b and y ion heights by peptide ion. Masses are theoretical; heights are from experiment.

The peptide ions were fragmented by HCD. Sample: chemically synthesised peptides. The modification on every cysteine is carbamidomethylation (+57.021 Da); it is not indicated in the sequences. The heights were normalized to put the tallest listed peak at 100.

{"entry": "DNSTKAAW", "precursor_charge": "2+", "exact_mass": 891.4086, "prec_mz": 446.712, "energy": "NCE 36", "peak_mz": [205.0972, 230.0771, 276.1343, 317.1092, 347.1714, 475.2664, 576.3140, 617.2889, 663.3461, 688.3260], "I": [100, 42, 19, 4, 3, 25, 19, 10, 14, 5], "annotation": ["y1", "b2", "y2", "b3", "y3", "y4", "y5", "b6", "y6", "b7"]}

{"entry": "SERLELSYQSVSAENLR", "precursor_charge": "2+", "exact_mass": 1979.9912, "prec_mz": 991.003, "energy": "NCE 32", "peak_mz": [175.1190, 217.0819, 288.2030, 373.1830, 402.2459, 531.2885, 602.3256, 615.3097, 689.3577, 728.3937, 788.4261, 875.4581, 882.9656, 978.4891, 1003.5167, 1106.5476, 1166.5801, 1193.5797, 1253.6121, 1292.6481, 1366.6962, 1379.6802, 1495.7388, 1608.8228], "I": [75, 13, 9, 38, 65, 7, 11, 62, 42, 12, 9, 43, 100, 18, 39, 12, 39, 20, 41, 25, 54, 8, 21, 10], "annotation": ["y1", "b2", "y2", "b3", "y3", "y4", "y5", "b5", "y6", "b6", "y7", "y8", "y15²⁺", "b8", "y9", "b9", "y10", "b10", "y11", "b11", "y12", "b12", "y13", "y14"]}

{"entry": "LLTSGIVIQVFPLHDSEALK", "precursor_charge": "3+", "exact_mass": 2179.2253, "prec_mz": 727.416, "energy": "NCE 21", "peak_mz": [227.1754, 328.2231, 415.2551, 472.2766, 505.2693, 578.8035, 585.3607, 628.3377, 692.3670, 748.9090, 798.4432, 854.9852, 883.4960, 927.0120, 977.5358, 1009.5313, 1024.6401, 1034.0779, 1156.5997], "I": [36, 8, 1, 3, 4, 5, 3, 2, 3, 10, 19, 7, 16, 23, 100, 5, 1, 6, 3], "annotation": ["b2", "b3", "b4", "b5", "y9²⁺", "y10²⁺", "b6", "y11²⁺", "y12²⁺", "y13²⁺", "y14²⁺", "y15²⁺", "y16²⁺", "y17²⁺", "y18²⁺", "y9", "b10", "y19²⁺", "y10"]}

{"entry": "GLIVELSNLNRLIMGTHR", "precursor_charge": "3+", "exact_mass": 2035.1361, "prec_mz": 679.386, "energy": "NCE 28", "peak_mz": [171.1128, 175.1190, 284.1969, 301.1474, 383.2653, 470.2470, 492.2820, 512.3079, 549.3035, 601.2875, 605.3511, 605.8455, 625.3920, 661.8932, 662.8669, 706.3830, 714.3716, 762.9250, 827.4556, 876.9805, 933.5225, 1322.7791], "I": [11, 7, 38, 3, 9, 9, 2, 8, 7, 19, 15, 10, 3, 1, 13, 38, 7, 45, 100, 94, 22, 3], "annotation": ["b2", "y1", "b3", "y5²⁺", "b4", "y4", "y8²⁺", "b5", "y9²⁺", "y5", "b11²⁺", "y10²⁺", "b6", "b12²⁺", "y11²⁺", "y12²⁺", "y6", "y13²⁺", "y7", "y15²⁺", "y16²⁺", "b12"]}

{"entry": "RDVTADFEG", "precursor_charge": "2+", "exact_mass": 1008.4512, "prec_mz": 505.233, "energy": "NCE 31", "peak_mz": [205.0819, 329.6614, 352.1503, 371.2037, 472.2514, 543.2885, 658.3155, 805.3839], "I": [4, 2, 1, 3, 6, 9, 100, 44], "annotation": ["y2", "b6²⁺", "y3", "b3", "b4", "b5", "b6", "b7"]}

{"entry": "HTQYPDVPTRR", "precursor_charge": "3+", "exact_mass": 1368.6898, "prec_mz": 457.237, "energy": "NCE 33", "peak_mz": [175.1190, 239.1139, 265.1639, 314.6981, 367.1725, 420.7379, 432.2677, 502.2696, 529.3205, 530.2358, 566.2989, 616.8228, 628.3889, 742.3155, 840.4686], "I": [14, 11, 18, 100, 3, 10, 2, 7, 10, 6, 9, 27, 5, 8, 4], "annotation": ["y1", "b2", "y4²⁺", "y5²⁺", "b3", "y7²⁺", "y3", "y8²⁺", "y4", "b4", "y9²⁺", "y10²⁺", "y5", "b6", "y7"]}

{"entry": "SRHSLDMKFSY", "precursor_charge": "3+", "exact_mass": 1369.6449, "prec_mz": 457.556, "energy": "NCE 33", "peak_mz": [182.0812, 191.1033, 234.6193, 244.1404, 269.1132, 291.1613, 348.6748, 381.1993, 414.1951, 416.1816, 452.2177, 468.2314, 478.2426, 544.2766, 551.7767, 564.2631, 581.3154, 595.2928, 675.3171, 696.3423, 790.3440, 827.3829, 955.4778], "I": [85, 35, 51, 44, 42, 11, 70, 83, 6, 5, 4, 100, 12, 23, 25, 2, 13, 13, 15, 87, 20, 34, 7], "annotation": ["y1", "b3²⁺", "b4²⁺", "b2", "y2", "b5²⁺", "b6²⁺", "b3", "b7²⁺", "y3", "y7²⁺", "b4", "b8²⁺", "y4", "b9²⁺", "y9²⁺", "b5", "b10²⁺", "y5", "b6", "y6", "b7", "b8"]}

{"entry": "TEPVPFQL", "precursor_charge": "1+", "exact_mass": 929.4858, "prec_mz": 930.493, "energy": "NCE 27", "peak_mz": [260.1605, 328.1503, 407.2289, 524.2715, 603.3501, 671.3399, 799.3985], "I": [7, 32, 17, 42, 100, 35, 28], "annotation": ["y2", "b3", "y3", "b5", "y5", "b6", "b7"]}

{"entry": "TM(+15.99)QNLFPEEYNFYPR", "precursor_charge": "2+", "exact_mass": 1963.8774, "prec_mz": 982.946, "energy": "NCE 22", "peak_mz": [249.0903, 272.1717, 377.1489, 435.2350, 491.1919, 559.2511, 582.3035, 604.2759, 696.3464, 751.3444, 858.9045, 859.4097, 932.4222, 988.4523, 1106.4823, 1117.4949, 1214.5476, 1269.5457, 1361.6161, 1474.7002, 1530.6570, 1588.7430, 1693.7203, 1716.8016], "I": [5, 10, 4, 7, 6, 1, 2, 20, 3, 29, 7, 5, 1, 3, 1, 2, 100, 1, 36, 6, 2, 4, 2, 4], "annotation": ["b2", "y2", "b3", "y3", "b4", "y8²⁺", "y4", "b5", "y5", "b6", "y13²⁺", "y6", "y14²⁺", "y7", "b9", "y8", "y9", "b10", "y10", "y11", "b12", "y12", "b13", "y13"]}